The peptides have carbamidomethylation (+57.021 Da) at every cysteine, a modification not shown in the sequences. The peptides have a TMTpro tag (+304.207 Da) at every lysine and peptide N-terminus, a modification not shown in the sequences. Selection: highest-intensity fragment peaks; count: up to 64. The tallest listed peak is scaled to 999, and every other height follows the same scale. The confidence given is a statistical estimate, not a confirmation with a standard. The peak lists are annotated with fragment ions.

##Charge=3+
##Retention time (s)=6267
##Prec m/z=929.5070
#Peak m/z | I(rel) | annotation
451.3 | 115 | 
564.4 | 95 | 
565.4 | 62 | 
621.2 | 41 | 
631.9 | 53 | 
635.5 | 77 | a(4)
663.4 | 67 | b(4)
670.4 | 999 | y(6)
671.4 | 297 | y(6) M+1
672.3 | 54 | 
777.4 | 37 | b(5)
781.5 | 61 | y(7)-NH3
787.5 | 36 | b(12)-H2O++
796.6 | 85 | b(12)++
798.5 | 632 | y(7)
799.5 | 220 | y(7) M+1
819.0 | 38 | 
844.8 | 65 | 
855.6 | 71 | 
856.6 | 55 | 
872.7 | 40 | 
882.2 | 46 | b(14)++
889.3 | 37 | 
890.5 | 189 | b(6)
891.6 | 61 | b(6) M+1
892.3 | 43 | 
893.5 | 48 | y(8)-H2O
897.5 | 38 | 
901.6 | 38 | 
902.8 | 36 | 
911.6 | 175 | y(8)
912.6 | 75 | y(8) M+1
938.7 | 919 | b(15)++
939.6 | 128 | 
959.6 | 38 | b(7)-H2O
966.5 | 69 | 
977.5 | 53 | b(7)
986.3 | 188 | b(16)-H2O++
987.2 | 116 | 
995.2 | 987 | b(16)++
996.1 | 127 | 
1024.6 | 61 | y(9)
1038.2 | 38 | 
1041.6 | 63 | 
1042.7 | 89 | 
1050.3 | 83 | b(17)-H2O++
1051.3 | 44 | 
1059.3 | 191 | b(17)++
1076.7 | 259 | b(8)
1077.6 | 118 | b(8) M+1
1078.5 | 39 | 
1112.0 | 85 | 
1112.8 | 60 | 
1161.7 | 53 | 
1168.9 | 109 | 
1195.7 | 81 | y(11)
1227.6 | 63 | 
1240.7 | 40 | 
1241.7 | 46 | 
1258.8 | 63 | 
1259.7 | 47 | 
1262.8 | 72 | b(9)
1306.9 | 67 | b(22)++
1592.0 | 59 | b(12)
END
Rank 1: TGSINISVWDDVGNLIQPGDIIR
Certainty: 99%
Other possibilities: n/a
Calculated monoisotopic mass: 2785.4935 Da
Share of listed intensity explained: 74%
Bonds covered: 12 of 22
Species: Homo sapiens
Measured neutral mass: 2785.499 Da
Order not fixed by the main ion series: T1-I4, D10-V12, G13-N14, P18-I22

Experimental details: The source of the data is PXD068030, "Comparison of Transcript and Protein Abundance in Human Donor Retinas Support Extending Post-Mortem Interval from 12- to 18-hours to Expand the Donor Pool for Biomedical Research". The material is from Homo sapiens. Digestion enzyme: trypsin. How were the spectra acquired? On Orbitrap Eclipse, using CID. Fragment m/z values are accurate only to about 0.5.